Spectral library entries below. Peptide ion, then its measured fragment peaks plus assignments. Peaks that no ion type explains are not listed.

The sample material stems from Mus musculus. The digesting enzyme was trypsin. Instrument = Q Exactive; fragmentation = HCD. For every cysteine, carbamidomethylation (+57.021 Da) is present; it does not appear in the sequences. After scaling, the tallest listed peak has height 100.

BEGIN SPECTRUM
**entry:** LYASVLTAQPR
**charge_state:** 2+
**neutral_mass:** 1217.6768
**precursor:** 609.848
ProductMz,Intensity,assignment
86.097,100,imm(L/I)
101.071,10,imm(Q)
136.076,96,imm(Y)
175.119,26,y1
235.108,8,int. YA
249.160,73,a2
272.171,27,y2
277.155,36,b2
348.189,8,b3
471.266,27,y4
572.315,32,y5
685.399,46,y6
784.464,12,y7
871.492,42,y8
942.534,58,y9
END SPECTRUM
Match confidence: almost certain, 99%

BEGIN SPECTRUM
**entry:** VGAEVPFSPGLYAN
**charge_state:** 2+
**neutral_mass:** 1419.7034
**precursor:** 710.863
ProductMz,Intensity,assignment
102.056,10,imm(E)
120.081,11,imm(F)
129.066,7,int. GA
133.062,49,y1
136.076,100,imm(Y)
157.098,8,b2
186.088,8,y2-H2O
187.072,14,y2-NH3
197.129,8,int. VP
204.098,13,y2
228.135,11,b3
235.109,10,int. FS
245.131,8,int. PF
258.109,28,int. GAE
268.166,8,int. PGL
329.183,9,a4
357.178,41,b4
431.227,10,int. VPFS
456.248,9,b5
599.323,13,int. PFSPGL
634.318,39,y6
721.358,8,y7
965.467,26,y9
END SPECTRUM
Match confidence: almost certain, 99%

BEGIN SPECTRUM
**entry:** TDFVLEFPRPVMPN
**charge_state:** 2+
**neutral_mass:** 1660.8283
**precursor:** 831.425
ProductMz,Intensity,assignment
120.081,45,imm(F)
133.061,2,y1
185.165,3,int. VL-CO
189.088,4,a2
213.087,6,y2-NH3
213.160,3,int. VL
217.082,26,b2
219.150,12,int. FV-CO
230.114,53,y2
243.134,3,int. LE
247.144,6,int. FV
336.160,3,a3
361.155,5,y3
362.172,5,int. DFV
364.151,68,b3
435.224,7,a4
463.221,15,b4
557.274,4,y5
793.404,12,y7-NH3
810.431,100,y7
940.469,11,y8-NH3
957.499,60,y8
1086.545,60,y9
1182.609,14,y10-NH3
1199.625,70,y10
1298.706,12,y11
1432.745,36,b12
END SPECTRUM
Match confidence: almost certain, 99%

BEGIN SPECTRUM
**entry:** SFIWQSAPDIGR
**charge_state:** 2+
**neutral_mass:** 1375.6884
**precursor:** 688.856
ProductMz,Intensity,assignment
120.081,25,imm(F)
159.092,59,imm(W)
175.120,24,y1
198.087,43,int. QS-H2O
207.113,56,a2
216.099,15,int. QS
235.109,87,b2
345.226,44,y3
348.192,13,b3
413.213,17,y8-H2O 2+
557.307,41,y5
628.340,26,y6
715.376,100,y7
843.433,76,y8
1029.513,42,y9
END SPECTRUM
Match confidence: almost certain, 99%

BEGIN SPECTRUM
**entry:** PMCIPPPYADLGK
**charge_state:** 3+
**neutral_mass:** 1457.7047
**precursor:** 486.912
ProductMz,Intensity,assignment
129.103,54,y1-H2O
130.087,27,y1-NH3
136.076,29,imm(Y)
147.113,13,y1
204.135,16,y2
317.221,11,y3
389.132,60,b3
502.216,100,b4
503.285,15,y5
560.270,8,int. PYADL
571.276,10,a5
599.268,45,b5
763.400,64,y7
END SPECTRUM
Match confidence: almost certain, 99%